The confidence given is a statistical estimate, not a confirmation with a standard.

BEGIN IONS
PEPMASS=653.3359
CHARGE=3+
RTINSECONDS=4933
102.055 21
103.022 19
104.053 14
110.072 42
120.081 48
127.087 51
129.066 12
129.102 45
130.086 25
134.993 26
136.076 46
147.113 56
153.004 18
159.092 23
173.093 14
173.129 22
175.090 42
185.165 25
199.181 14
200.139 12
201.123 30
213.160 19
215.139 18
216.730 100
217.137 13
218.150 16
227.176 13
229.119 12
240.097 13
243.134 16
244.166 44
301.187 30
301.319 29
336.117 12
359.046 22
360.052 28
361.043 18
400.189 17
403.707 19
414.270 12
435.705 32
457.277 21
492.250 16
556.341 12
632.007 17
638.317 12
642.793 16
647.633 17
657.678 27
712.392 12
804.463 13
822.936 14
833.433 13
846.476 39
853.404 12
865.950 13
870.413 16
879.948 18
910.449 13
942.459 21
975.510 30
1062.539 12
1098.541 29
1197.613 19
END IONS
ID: HMRVM[Oxidation]AGALEGDLFIGPK (60%); alternatively HM[Oxidation]RVMAGALEGDLFIGPK (35%)
Protein match: Beta-centractin (Actr1b, Q8R5C5)
Peak assignments (first sequence): immonium E at 102.055, immonium M at 104.053, immonium H at 110.072, immonium F at 120.081, y1-18 at 129.102, y1-17 at 130.086, y1 at 147.113, y2 at 244.166, y3 at 301.187, b7^2 at 400.189, y4 at 414.270, b8^2 at 435.705, b9^2 at 492.250, precursor-64^3 at 632.007, b12^2 at 642.793, y8 at 846.476, b8 at 870.413, y9 at 975.510

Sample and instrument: Sampled organism(s): Mus musculus. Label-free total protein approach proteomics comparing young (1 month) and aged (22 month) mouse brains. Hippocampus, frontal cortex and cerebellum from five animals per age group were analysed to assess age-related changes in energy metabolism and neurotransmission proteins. The sample: strain: C57BL/10J; extract: SDS lysate, MED FASP LysC and trypsin digest. Digestion of the proteins employed trypsin. The peptide ions were fragmented by HCD; the mass spectrometer was Q Exactive HF.